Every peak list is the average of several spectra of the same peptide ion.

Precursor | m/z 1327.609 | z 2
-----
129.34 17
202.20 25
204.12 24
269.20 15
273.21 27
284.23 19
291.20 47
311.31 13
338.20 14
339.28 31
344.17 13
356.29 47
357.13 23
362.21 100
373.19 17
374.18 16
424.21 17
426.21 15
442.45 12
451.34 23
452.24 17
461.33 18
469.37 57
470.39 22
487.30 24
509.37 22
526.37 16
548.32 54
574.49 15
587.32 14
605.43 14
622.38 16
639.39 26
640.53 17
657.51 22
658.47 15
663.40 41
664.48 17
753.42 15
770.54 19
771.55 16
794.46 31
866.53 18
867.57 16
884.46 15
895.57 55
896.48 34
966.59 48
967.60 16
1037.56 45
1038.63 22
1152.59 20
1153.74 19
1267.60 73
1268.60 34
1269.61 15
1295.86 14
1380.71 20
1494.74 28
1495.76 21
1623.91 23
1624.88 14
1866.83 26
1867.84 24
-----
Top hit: SNATLSTINEENIDDAATMDSVASGK
Confidence in the match: very high, 99%
Other contenders: n/a
Mods: none | Chemical formula: C106H176N30O47S | Monoisotopic mass: 2653.2025 Da | Explained intensity: 70% | Cleavages seen: 21 of 25 | Order not fixed by the main ion series: S1-N2, T7-I8, N9-E10, G25-K26
Peak labels:
202.20 b2
204.12 y2
273.21 b3
291.20 y3
344.17 y4-18
356.29 b4-18
362.21 y4
374.18 b4
461.33 y5
469.37 b5-18
470.39 b5-18 iso1
487.30 b5
548.32 y6
574.49 b6
657.51 b7-18
663.40 y7
664.48 y7 iso1
770.54 b8-18
794.46 y8
884.46 b9-18
895.57 y9
896.48 y9 iso1
966.59 y10
967.60 y10 iso1
1037.56 y11
1038.63 y11 iso1
1152.59 y12
1267.60 y13
1268.60 y13 iso1
1380.71 y14
1494.74 y15
1495.76 y15 iso1
1623.91 y16
1624.88 y16 iso1
1866.83 y18
1867.84 y18 iso1

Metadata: The biological material was derived from Zea mays. Fragmentation by HCD. Expect fragment mass errors of up to 0.5 m/z.